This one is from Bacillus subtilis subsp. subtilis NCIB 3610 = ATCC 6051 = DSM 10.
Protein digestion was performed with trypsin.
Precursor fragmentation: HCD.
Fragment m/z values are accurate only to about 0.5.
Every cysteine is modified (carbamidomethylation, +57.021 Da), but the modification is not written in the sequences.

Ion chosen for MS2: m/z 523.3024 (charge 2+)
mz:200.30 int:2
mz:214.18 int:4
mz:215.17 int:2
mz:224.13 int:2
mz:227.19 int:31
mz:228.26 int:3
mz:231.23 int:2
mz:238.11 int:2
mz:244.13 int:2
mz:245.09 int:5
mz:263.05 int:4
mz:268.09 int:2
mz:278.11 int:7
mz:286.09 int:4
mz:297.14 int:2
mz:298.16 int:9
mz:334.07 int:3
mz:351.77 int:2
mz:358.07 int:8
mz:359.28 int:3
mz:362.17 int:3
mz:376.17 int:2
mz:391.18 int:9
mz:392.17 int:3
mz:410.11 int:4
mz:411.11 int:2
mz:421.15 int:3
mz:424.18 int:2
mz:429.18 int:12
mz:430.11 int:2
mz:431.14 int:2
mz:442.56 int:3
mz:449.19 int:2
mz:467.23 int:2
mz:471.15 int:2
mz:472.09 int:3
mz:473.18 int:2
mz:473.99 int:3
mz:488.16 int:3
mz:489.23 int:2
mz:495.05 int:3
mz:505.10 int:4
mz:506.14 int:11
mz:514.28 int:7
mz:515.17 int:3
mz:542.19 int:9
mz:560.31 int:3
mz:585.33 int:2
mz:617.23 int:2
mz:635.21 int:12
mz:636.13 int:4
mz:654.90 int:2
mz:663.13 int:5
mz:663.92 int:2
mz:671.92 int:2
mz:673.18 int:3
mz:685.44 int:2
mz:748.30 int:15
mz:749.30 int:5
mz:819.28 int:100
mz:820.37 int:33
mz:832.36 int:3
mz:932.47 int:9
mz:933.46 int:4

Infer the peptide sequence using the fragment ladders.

In neutral form, the 2+ precursor at m/z 523.3024 has a mass of 1044.590 Da.

Stepping through the y ions from the C-terminus, beginning from water plus a proton (19.018):
y2 278.11: +259.09 = a gap that fits C(+57.02) + V, or K/Q + M (order open)
y3 391.18: +113.07 = L/I
y4 506.14: +114.96 = D
y5 635.21: +129.07 = E
y6 748.30: +113.09 = L/I
y7 819.28: +70.98 = A
y8 932.47: +113.19 = L/I
MH+ - last y ion: 113.13 = L/I

b ladder from the N-terminus, baseline proton = 1.007:
b2 227.19: +226.18 = a gap that fits E + P, or L/I + L/I (order open)
b3 298.16: +70.97 = A

Combined: LLALEDL<259.09>. These steps give only the mass of each gap. L is written for L/I.

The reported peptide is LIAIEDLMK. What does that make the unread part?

259.09 Da is MK, whose residues add up to 259.135.
Whole peptide: calculated 1044.589 Da, measured 1044.590.

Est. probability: 0.99
Fragment annotation: y2 (278.11), y3 (391.18), y4 (506.14), y5 (635.21), y6 (748.30), y7 (819.28), y8 (932.47), b2 (227.19), b3 (298.16), y4-H2O (488.16), y5-H2O (617.23), y3 isotope (392.17), y5 isotope (636.13), y6 isotope (749.30), y7 isotope (820.37), y8 isotope (933.46)